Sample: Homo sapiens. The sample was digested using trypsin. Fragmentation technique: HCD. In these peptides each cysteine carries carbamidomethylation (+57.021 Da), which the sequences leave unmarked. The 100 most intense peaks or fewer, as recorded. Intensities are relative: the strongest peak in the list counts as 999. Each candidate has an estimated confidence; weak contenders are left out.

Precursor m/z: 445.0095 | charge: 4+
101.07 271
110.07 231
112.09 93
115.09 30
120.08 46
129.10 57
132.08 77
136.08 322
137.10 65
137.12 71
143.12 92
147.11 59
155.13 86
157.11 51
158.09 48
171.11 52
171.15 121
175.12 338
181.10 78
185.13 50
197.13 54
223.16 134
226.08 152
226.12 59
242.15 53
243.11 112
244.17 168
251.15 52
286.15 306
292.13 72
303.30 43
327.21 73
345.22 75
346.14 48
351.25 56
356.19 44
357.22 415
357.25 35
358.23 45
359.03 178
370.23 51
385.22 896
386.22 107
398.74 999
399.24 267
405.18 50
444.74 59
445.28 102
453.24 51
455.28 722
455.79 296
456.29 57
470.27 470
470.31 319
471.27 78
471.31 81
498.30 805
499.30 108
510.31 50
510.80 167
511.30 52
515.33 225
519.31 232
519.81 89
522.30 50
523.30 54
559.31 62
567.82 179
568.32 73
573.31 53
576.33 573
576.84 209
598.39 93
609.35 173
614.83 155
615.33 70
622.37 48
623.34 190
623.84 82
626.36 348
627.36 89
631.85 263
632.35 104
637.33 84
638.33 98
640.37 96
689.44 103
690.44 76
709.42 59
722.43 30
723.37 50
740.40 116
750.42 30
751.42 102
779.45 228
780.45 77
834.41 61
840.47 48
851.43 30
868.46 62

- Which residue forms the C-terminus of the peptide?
  That is arginine (R).

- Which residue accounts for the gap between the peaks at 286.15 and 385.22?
  The gap comes to 99.07. The residue that fits is valine (V), residue mass 99.07.

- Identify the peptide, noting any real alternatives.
  REVLQNQLGIRPPTR
Chance of being right: 0.99
Also possible: none

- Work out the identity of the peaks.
  101.07 (Q immonium), 112.09 (R-NH3 immonium), 143.12 (LG-CO internal), 157.11 (y1-H2O), 158.09 (y1-NH3), 171.11 (LG internal), 175.12 (y1), 242.15 (LQ internal), 243.11 (QN internal), 286.15 (b2), 327.21 (GIR internal), 356.19 (y3-NH3), 357.22 (a3), 358.23 (a3 13C), 370.23 (y6++), 385.22 (b3), 386.22 (b3 13C), 398.74 (y7++), 399.24 (y7++ 13C), 453.24 (y4-NH3), 455.28 (y8++), 455.79 (y8++ 13C), 456.29 (y8++ 13C2), 470.27 (y4), 470.31 (a4), 471.27 (y4 13C), 471.31 (a4 13C), 498.30 (b4), 499.30 (b4 13C), 510.31 (y9-H2O++), 510.80 (y9-NH3++), 511.30 (y9-NH3++ 13C), 519.31 (y9++), 519.81 (y9++ 13C), 567.82 (b10-NH3++), 568.32 (b10-NH3++ 13C), 576.33 (b10++), 576.84 (b10++ 13C), 626.36 (b5), 627.36 (b5 13C), 631.85 (y11-NH3++), 632.35 (y11-NH3++ 13C), 640.37 (y11++), 722.43 (y6-NH3), 723.37 (b6-NH3), 740.40 (b6), 779.45 (y7-NH3), 780.45 (y7-NH3 13C), 840.47 (a7), 851.43 (b7-NH3), 868.46 (b7)

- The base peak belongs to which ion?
  It is y7++ at m/z 398.74: the last 7 residues (GIRPPTR), charge 2+.

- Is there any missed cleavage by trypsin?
  Total missed: 1 (after R1).